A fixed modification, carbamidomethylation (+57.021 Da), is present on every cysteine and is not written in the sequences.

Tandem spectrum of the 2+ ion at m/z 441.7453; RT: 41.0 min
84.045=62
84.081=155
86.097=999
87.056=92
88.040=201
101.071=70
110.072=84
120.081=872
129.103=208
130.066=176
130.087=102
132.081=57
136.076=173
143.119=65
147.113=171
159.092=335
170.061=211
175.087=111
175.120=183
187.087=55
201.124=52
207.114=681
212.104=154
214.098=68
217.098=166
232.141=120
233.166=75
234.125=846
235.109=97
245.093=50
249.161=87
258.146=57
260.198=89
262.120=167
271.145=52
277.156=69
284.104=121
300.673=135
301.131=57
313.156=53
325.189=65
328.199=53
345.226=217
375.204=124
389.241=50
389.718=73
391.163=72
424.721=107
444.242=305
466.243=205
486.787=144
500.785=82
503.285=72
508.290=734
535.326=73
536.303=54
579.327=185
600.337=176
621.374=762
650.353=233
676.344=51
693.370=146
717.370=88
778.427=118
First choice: NFLYLGR (confidence 0.90) / NFIYLGR (confidence 0.10)
Leucine and isoleucine cannot be told apart here.
Modifications: none; Chemical formula: C42H63N11O10; Monoisotopic mass: 881.4759 Da; Error: +0.1 ppm; Bond coverage: 5 of 6; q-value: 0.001; Residues the ladder does not order: N1-F2
Ions assigned (top candidate):
* 175.120 = y1+
* 232.141 = y2+
* 345.226 = y3+
* 508.290 = y4+
* 621.374 = y5+
* 262.120 = b2+
* 375.204 = b3+
* 328.199 = y3-NH3+
* 245.093 = b2-NH3+
* 87.056 = a1+
* 234.125 = a2+
* 249.161 = LY-CO internal
* 277.156 = LY internal
* 86.097 = immonium L/I
* 120.081 = immonium F
* 136.076 = immonium Y

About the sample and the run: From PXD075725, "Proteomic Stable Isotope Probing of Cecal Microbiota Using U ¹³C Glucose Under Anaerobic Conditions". The sample: organism: mouse cecal microbiota; treatment: 100% U-13C glucose labelling; medium: deoxygenated M9 medium with 0.3 g/L sodium thioglycolate; setting: anaerobic incubation. The enzyme used for digestion was trypsin. Measured on Orbitrap Fusion Lumos (HCD).